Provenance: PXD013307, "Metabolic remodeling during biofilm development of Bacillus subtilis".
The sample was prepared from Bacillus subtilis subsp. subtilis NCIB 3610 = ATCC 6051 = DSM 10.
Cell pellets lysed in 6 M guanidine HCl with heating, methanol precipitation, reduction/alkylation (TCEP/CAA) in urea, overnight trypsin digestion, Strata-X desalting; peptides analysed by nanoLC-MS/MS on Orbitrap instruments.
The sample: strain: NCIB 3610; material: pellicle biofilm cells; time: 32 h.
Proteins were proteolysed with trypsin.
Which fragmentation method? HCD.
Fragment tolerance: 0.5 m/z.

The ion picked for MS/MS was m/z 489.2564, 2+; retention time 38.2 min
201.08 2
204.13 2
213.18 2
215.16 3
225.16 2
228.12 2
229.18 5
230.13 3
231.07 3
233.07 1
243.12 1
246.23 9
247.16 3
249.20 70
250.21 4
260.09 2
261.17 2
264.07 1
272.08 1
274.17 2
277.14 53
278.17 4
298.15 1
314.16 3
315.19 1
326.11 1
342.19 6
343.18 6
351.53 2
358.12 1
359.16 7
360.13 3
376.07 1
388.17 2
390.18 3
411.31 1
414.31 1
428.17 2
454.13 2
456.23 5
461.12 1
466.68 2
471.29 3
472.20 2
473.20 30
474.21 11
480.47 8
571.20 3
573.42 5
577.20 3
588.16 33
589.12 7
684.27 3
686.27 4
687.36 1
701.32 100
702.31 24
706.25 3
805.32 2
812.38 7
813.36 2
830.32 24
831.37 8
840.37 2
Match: FELDNLAR
How sure: 99%
Other possibilities: -
Modifications: none; Monoisotopic mass: 976.4978 Da; Mass error: +0.5 ppm; Cleavages seen: 6 of 7; Source protein: Xylose isomerase (xylA, P0CI80); Taxon: Bacillus subtilis; Measured neutral mass: 976.498 Da; Residues the ladder does not order: A7-R8
What each peak is:
* 246.23 = y2
* 359.16 = y3
* 473.20 = y4
* 588.16 = y5
* 701.32 = y6
* 830.32 = y7
* 277.14 = b2
* 390.18 = b3
* 228.12 = y2-H2O
* 456.23 = y4-NH3
* 571.20 = y5-NH3
* 684.27 = y6-NH3
* 812.38 = y7-H2O
* 249.20 = a2
* 474.21 = y4 isotope
* 589.12 = y5 isotope
* 702.31 = y6 isotope
* 831.37 = y7 isotope